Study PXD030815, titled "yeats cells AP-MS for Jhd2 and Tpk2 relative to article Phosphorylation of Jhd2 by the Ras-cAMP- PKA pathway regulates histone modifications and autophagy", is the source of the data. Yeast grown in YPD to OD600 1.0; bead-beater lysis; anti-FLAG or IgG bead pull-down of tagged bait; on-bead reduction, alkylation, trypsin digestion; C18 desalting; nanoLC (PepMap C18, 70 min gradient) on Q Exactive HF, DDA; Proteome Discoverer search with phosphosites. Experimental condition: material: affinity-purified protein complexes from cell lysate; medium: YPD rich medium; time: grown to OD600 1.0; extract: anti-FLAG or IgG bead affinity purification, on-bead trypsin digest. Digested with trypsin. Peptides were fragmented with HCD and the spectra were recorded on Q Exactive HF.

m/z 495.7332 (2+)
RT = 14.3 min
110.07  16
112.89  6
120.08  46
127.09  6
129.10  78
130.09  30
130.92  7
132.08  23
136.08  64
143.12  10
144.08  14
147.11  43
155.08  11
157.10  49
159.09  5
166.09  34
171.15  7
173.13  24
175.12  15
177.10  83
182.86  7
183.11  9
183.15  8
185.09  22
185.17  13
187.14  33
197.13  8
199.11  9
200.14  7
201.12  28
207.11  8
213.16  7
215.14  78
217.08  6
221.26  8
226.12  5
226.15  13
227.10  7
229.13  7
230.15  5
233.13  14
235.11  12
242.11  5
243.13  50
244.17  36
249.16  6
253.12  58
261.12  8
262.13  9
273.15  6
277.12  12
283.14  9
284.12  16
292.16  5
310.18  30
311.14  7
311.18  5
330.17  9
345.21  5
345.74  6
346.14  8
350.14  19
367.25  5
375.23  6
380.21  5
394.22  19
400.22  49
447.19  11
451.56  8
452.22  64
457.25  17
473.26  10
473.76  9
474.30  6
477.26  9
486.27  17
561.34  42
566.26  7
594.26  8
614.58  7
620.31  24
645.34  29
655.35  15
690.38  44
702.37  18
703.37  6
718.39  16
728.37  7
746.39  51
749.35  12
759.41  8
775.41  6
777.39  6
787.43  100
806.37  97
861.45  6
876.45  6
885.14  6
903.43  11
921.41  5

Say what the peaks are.
120.08 F immonium; 129.10 y1-H2O; 130.09 y1-NH3; 136.08 Y immonium; 147.11 y1; 157.10 a2; 185.09 b2; 242.11 b3; 284.12 PGE internal; 292.16 y2-H2O; 310.18 y2; 350.14 GEY internal; 447.19 PGEY internal; 452.22 y7 2+; 457.25 y3; 594.26 PGEYF internal; 620.31 y4; 749.35 y5; 806.37 y6; 903.43 y7

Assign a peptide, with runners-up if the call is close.
1) SPGEYFYK	99%

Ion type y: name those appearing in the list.
y1, y2, y3, y4, y5, y6 and y7.

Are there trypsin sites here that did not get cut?
Count: 0.

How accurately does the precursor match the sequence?
m/z calculated: 495.7320. Resulting error: +2.4 ppm.